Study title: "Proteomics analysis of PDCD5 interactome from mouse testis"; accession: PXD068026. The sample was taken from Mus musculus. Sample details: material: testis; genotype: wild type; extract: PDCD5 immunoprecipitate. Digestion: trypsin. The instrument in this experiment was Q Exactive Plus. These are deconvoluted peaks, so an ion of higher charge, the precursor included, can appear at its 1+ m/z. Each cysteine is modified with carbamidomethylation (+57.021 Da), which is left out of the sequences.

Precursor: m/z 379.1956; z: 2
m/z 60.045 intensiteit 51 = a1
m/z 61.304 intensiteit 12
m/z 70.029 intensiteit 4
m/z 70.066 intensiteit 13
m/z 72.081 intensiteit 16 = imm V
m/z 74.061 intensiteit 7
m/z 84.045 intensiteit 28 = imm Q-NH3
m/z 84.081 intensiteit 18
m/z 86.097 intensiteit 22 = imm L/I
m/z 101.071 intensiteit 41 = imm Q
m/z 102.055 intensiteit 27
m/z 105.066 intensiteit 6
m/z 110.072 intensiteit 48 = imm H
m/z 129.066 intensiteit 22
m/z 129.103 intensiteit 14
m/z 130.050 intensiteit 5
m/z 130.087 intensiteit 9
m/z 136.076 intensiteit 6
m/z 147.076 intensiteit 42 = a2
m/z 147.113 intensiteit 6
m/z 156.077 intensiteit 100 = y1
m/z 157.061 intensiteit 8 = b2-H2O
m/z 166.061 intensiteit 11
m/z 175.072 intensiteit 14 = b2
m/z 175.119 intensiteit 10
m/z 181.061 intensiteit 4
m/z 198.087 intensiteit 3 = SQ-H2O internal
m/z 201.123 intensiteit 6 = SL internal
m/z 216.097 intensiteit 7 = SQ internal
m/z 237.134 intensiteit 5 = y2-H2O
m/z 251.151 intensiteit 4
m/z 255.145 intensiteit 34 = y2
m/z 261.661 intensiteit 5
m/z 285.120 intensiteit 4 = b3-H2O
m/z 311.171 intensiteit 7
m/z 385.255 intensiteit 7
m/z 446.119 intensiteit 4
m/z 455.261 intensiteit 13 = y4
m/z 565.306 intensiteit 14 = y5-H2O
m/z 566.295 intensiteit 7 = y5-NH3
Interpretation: SSQSLVH (prob. 0.45); else SSQSIVH (prob. 0.45)
Observed mass: 756.377 Da